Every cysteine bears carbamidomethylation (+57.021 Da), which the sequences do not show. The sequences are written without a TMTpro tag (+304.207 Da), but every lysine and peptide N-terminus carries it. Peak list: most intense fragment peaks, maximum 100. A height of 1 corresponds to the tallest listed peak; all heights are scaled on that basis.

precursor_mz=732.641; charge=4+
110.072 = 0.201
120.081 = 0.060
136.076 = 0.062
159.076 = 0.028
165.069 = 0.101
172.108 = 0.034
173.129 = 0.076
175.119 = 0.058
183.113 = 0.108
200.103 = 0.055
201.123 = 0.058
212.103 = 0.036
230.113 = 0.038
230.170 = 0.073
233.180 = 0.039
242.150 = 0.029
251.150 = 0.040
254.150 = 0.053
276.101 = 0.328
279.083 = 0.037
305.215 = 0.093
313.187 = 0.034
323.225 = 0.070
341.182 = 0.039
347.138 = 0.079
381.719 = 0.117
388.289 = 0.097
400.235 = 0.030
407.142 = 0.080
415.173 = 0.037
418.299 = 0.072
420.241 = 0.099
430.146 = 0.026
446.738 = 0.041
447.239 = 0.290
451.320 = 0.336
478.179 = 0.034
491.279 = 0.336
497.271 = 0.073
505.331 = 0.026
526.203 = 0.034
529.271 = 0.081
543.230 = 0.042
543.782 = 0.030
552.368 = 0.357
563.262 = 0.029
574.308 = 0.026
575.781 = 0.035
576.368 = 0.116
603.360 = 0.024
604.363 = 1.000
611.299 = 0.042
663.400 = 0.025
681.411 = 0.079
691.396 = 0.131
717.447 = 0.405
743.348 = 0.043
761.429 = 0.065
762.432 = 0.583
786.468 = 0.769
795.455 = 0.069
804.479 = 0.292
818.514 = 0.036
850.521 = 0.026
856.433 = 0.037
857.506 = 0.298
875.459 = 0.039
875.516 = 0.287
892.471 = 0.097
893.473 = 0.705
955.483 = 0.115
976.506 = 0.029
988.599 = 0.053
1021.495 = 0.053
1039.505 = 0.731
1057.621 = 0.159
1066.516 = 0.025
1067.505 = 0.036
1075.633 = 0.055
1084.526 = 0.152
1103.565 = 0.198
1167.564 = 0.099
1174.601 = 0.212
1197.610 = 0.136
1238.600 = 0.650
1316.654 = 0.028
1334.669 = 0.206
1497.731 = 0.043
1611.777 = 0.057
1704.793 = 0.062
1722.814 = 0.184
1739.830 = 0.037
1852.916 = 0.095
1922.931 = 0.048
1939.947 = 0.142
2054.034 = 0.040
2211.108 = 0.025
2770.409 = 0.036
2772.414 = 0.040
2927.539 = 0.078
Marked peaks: 451.32 is y1, 552.37 is y2, 681.41 is y3, 795.46 is y4, 955.48 is y5, 1084.53 is y6, 1197.61 is y7, 1334.67 is y8, 1497.73 is y9, 1611.78 is y10, 1739.83 is y11, 1852.92 is y12, 1939.95 is y13, 2211.11 is y16, 420.24 is b1, 491.28 is b2, 604.36 is b3, 717.45 is b4, 804.48 is b5, 875.52 is b6, 988.60 is b7, 1075.63 is b8, 663.40 is y3-H2O, 1066.52 is y6-H2O, 1067.51 is y6-NH3, 1316.65 is y8-H2O, 1722.81 is y11-NH3, 1922.93 is y13-NH3, 786.47 is b5-H2O, 857.51 is b6-H2O, 1057.62 is b8-H2O, 576.37 is a3, 976.51 is precursor+++, 2927.54 is precursor, 159.08 is int SA, 173.13 is int IS-CO, 183.11 is int IS-H2O, 201.12 is int IS, 242.15 is int IQ, 251.15 is int HL, 415.17 is int NYH, 543.23 is int QNYH, 110.07 is imm(H), 136.08 is imm(Y), 305.22 is intact tag
Peptide call: DALISALSIQNYHLECNETK
Probability: 99%
Formula: C115[13C]14H209N29[15N]4O41S
Explained intensity: 53%
Backbone bonds with an ion: 19 of 19
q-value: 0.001
Order not fixed by the main ion series: none

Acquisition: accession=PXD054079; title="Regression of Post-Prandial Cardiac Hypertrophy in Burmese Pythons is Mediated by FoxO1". Derived from Python bivittatus. Recorded for this sample: material: heart ventricle tissue; mixed: pooled feeding timepoints (TMT multiplex). Proteins were cut into peptides with trypsin. Which instrument? Q Exactive HF-X. Fragments with a clear isotope pattern were recalculated as singly charged ions.